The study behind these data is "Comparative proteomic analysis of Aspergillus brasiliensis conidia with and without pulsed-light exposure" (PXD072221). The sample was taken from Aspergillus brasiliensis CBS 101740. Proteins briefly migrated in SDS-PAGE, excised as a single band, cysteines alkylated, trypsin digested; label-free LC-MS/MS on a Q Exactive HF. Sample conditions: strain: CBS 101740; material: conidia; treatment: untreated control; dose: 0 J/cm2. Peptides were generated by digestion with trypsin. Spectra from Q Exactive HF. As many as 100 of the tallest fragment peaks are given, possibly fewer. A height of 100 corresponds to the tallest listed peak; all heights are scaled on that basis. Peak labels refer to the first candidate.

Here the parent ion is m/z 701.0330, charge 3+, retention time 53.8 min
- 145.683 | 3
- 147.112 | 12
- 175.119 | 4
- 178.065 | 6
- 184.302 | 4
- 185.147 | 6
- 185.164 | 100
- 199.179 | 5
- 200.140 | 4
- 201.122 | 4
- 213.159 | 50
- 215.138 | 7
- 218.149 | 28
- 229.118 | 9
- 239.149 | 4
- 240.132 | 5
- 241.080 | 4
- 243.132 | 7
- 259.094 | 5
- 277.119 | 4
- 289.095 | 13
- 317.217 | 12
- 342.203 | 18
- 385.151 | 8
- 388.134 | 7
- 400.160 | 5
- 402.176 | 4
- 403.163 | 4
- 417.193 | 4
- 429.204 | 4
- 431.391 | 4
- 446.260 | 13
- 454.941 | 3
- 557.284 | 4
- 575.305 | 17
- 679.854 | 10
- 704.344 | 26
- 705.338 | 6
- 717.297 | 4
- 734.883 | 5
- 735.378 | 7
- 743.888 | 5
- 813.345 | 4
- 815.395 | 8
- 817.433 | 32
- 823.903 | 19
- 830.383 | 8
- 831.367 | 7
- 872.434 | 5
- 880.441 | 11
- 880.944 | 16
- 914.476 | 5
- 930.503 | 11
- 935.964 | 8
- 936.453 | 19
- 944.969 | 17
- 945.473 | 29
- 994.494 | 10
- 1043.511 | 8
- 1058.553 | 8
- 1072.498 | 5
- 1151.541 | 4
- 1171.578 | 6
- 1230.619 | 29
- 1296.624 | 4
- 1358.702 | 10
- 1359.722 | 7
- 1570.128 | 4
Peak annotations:
147.112,y_1
185.164,a_2
200.140,y_2-18
201.122,y_2-17
213.159,b_2
215.138,int(EL-28)
218.149,y_2
229.118,int(VE)
241.080,int(EE-18)
243.132,int(EL)
259.094,int(EE)
289.095,int(C[Carbamidomethyl]Q)
317.217,y_3
342.203,b_3
385.151,int(ELC[Carbamidomethyl]-18)
388.134,int(EEE)
402.176,int(LC[Carbamidomethyl]Q)
403.163,int(ELC[Carbamidomethyl])
417.193,int(C[Carbamidomethyl]QK)
429.204,int(QKGD)
446.260,y_4
557.284,y_5-18
575.305,y_5
679.854,y_12^2+
704.344,y_6
734.883,y_13-18^2+
735.378,y_13-17^2+
743.888,y_13^2+
815.395,y_14-17^2+
817.433,y_7
823.903,y_14^2+
880.441,y_15^2+
880.944,y_15^2+ iso1
930.503,y_8
935.964,y_16-18^2+
936.453,y_16-17^2+
944.969,y_16^2+
945.473,y_16^2+ iso1
994.494,y_17^2+
1043.511,b_9
1058.553,y_9
1171.578,b_10
1230.619,y_11
1358.702,y_12
Peptide call: IVELC[Carbamidomethyl]QKGDQLLEEEVAK (confidence 99%)
Modifications: carbamidomethylation on C5; Chemical formula: C90H153N23O32S; Calculated mass: 2100.0773 Da; Error: -0.0 ppm; Intensity explained: 84%; Bonds covered: 16 of 17; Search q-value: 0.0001; Source protein: Peptidase M24 domain-containing protein (ASPBRDRAFT_210969, A0A1L9U6A5); Precursor neutral mass: 2100.077 Da; Order not shown by the fragments: G8-D9